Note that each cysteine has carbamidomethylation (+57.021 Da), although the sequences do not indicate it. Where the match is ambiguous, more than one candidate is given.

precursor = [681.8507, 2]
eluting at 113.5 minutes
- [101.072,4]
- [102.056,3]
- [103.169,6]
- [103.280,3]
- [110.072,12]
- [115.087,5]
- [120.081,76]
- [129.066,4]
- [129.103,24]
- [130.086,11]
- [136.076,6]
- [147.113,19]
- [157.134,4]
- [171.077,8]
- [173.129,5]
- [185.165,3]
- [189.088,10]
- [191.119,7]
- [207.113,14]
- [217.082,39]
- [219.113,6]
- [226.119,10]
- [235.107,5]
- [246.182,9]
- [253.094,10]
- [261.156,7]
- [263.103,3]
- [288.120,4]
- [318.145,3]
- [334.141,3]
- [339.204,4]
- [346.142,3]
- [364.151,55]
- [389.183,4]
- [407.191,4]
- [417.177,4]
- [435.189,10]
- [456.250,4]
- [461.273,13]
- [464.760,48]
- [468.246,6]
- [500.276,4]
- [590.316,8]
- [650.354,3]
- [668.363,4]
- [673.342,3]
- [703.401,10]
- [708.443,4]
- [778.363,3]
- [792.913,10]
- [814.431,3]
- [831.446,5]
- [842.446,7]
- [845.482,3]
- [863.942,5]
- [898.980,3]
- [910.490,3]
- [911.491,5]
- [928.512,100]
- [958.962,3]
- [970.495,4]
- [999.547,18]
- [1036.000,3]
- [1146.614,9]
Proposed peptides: {"TDFAPQLQ(deam)SLNK": "99%"}
Modifications: deamidation on Q8
Molecular formula: C60H95N15O21
Monoisotopic mass: 1361.6827 Da
Precursor error: +3.0 ppm
Intensity explained: 78%
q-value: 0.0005
Protein's organism: Mus musculus
Measured neutral mass: 1361.687 Da
Ions assigned:
- [101.072,4] immonium Q
- [102.056,3] ?
- [103.169,6] ?
- [103.280,3] ?
- [110.072,12] ?
- [115.087,5] ?
- [120.081,76] immonium F
- [129.066,4] ?
- [129.103,24] y1-H2O
- [130.086,11] y1-NH3
- [136.076,6] ?
- [147.113,19] y1
- [157.134,4] ?
- [171.077,8] ?
- [173.129,5] ?
- [185.165,3] ?
- [189.088,10] a2
- [191.119,7] FA-CO internal
- [207.113,14] ?
- [217.082,39] b2
- [219.113,6] FA internal
- [226.119,10] PQ internal
- [235.107,5] DF-CO internal
- [246.182,9] ?
- [253.094,10] ?
- [261.156,7] y2
- [263.103,3] DF internal
- [288.120,4] ?
- [318.145,3] ?
- [334.141,3] DFA internal
- [339.204,4] PQL internal
- [346.142,3] b3-H2O
- [364.151,55] b3
- [389.183,4] ?
- [407.191,4] a4
- [417.177,4] b4-H2O
- [435.189,10] b4
- [456.250,4] y8-NH3 2+
- [461.273,13] y4
- [464.760,48] y8 2+
- [468.246,6] PQLQ(deam) internal
- [500.276,4] y9 2+
- [590.316,8] y5
- [650.354,3] ?
- [668.363,4] PQLQ(deam)SL internal
- [673.342,3] precursor-NH3 2+
- [703.401,10] y6
- [708.443,4] ?
- [778.363,3] ?
- [792.913,10] ?
- [814.431,3] y7-NH3
- [831.446,5] ?
- [842.446,7] ?
- [845.482,3] ?
- [863.942,5] ?
- [898.980,3] ?
- [910.490,3] ?
- [911.491,5] y8-NH3
- [928.512,100] y8
- [958.962,3] ?
- [970.495,4] ?
- [999.547,18] y9
- [1036.000,3] ?
- [1146.614,9] y10

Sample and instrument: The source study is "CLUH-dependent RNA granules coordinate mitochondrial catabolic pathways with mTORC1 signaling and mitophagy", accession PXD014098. The sample comes from Mus musculus. Sample conditions: material: primary hepatocytes; genotype: liver-specific Cluh knockout. Protein digestion was performed with trypsin. Precursors were fragmented using HCD; instrument: Q Exactive.